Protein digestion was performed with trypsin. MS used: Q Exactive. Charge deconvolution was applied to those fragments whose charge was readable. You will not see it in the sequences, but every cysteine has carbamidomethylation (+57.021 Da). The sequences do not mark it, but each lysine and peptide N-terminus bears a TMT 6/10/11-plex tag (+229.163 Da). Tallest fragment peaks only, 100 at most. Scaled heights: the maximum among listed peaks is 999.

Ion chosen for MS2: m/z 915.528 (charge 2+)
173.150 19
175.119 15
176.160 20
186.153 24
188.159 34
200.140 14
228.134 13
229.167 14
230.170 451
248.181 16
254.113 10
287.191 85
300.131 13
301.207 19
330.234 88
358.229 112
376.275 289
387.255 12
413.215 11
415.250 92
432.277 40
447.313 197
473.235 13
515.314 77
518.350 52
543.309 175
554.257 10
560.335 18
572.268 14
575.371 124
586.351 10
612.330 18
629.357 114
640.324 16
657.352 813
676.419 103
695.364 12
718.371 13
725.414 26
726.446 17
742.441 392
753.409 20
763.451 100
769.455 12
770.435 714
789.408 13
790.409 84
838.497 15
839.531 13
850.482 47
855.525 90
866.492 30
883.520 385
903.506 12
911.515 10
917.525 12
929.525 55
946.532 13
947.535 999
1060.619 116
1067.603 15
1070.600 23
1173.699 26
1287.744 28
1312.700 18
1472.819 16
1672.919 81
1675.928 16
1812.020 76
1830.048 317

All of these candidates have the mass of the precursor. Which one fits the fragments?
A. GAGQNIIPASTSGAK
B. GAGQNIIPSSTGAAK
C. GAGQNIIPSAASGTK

B, sequence GAGQNIIPSSTGAAK. Ion matches (b and y): 15 for A, 21 for B and 16 for C.

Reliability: 0.99
Peak assignments:
y1 376.28
y2 447.31
y3 518.35
y4 575.37
y5 676.42
y6 763.45
y7 850.48
y8 947.54
y9 1060.62
y10 1173.70
y11 1287.74
y13 1472.82
b1 287.19
b2 358.23
b3 415.25
b4 543.31
b5 657.35
b6 770.44
b7 883.52
b9 1067.60
b12 1312.70
y8-H2O 929.53
b5-NH3 640.32
b6-NH3 753.41
b7-NH3 866.49
a2 330.23
a3 387.26
a4 515.31
a5 629.36
a6 742.44
a7 855.53
parent 1830.05
int(NI-CO) 200.14
int(NI) 228.13
int(GQN) 300.13
int(GQNI) 413.22
cleaved tag 230.17